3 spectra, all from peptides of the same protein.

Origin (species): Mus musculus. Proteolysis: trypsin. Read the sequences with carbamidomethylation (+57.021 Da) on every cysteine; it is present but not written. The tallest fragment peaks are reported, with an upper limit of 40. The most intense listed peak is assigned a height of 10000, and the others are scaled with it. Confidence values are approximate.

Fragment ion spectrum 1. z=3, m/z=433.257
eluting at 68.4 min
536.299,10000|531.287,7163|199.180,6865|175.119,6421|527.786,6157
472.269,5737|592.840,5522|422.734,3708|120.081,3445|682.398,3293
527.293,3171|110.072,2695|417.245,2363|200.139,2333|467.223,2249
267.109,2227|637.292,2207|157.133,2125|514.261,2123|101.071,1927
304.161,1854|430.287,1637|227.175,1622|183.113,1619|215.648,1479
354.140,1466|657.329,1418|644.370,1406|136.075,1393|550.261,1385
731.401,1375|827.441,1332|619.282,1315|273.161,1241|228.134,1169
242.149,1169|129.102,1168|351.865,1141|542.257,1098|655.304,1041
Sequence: LLQVAVEDRVR
ID confidence: firm
Annotation: 175.119 [y1+] | 430.287 [y3+] | 215.648 [y3++] | 273.161 [y4++] | 422.734 [y7++] | 472.269 [y8++] | 536.299 [y9++] | 592.840 [y10++] | 227.175 [b2+] | 657.329 [y5-NH3+] | 827.441 [y7-NH3+] | 527.293 [y9-H2O++] | 527.786 [y9-NH3++] | 199.180 [a2+] | 200.139 [internal-QV-CO] | 228.134 [internal-QV] | 242.149 [internal-LQ] | 101.071 [Imm-Q]
Apparently also in the isolation window: HESLTSLNLER, 3+, precursor 433.56. Ions: 267.109 [b2+] | 304.161 [y2+] | 354.140 [b3+] | 417.245 [y3+] | 467.223 [b4+] | 531.287 [y4+] | 644.370 [y5+] | 655.304 [b6+] | 731.401 [y6+]

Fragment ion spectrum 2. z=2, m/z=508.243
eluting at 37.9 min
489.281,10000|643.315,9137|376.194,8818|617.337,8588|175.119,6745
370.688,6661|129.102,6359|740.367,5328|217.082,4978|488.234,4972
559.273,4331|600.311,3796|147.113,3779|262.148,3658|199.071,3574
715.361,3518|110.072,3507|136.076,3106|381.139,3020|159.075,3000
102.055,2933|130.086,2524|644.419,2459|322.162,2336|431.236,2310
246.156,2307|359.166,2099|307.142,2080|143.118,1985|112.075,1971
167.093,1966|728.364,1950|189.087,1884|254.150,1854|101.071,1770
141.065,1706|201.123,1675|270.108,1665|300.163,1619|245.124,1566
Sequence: [Gln->pyro-Glu]-QASEQLNSR
ID confidence: firm
Annotation: 175.119 [y1+] | 262.148 [y2+] | 376.194 [y3+] | 489.281 [y4+] | 617.337 [y5+] | 270.108 [b3+] | 245.124 [y2-NH3+] | 359.166 [y3-NH3+] | 600.311 [y5-NH3+] | 300.163 [y5-H2O++] | 728.364 [y6-H2O+] | 381.139 [b4-H2O+] | 101.071 [Imm-Q] | 102.055 [Imm-E]

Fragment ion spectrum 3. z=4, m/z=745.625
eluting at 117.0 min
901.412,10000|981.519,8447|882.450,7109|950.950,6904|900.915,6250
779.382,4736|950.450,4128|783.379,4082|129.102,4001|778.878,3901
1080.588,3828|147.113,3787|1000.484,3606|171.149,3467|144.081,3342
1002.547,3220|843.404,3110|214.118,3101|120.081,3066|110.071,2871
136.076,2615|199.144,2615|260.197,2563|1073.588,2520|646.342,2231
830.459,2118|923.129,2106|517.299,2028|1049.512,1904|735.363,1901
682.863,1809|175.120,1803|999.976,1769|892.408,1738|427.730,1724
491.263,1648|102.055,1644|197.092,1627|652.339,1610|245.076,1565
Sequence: VNSLTHMVVVVDESSGDHATAALEEQLK
ID confidence: firm
Annotation: 147.113 [y1+] | 260.197 [y2+] | 517.299 [y4+] | 646.342 [y5+] | 830.459 [y7+] | 1002.547 [y9+] | 1073.588 [y10+] | 735.363 [y14++] | 778.878 [y15++] | 843.404 [y16++] | 900.915 [y17++] | 950.450 [y18++] | 999.976 [y19++] | 1049.512 [y20++] | 214.118 [b2+] | 652.339 [b6+] | 783.379 [b7+] | 882.450 [b8+] | 981.519 [b9+] | 491.263 [b9++] | 1080.588 [b10+] | 129.102 [y1-H2O+] | 892.408 [y17-NH3++] | 197.092 [b2-NH3+] | 171.149 [internal-VV-CO] | 199.144 [internal-VV] | 245.076 [internal-DE] | 102.055 [Imm-E] | 110.071 [Imm-H] | 779.382 [y15++ isotope] | 901.412 [y17++ isotope] | 950.950 [y18++ isotope] | 1000.484 [y19++ isotope]

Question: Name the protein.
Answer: Dystrophin (Dmd, P11531).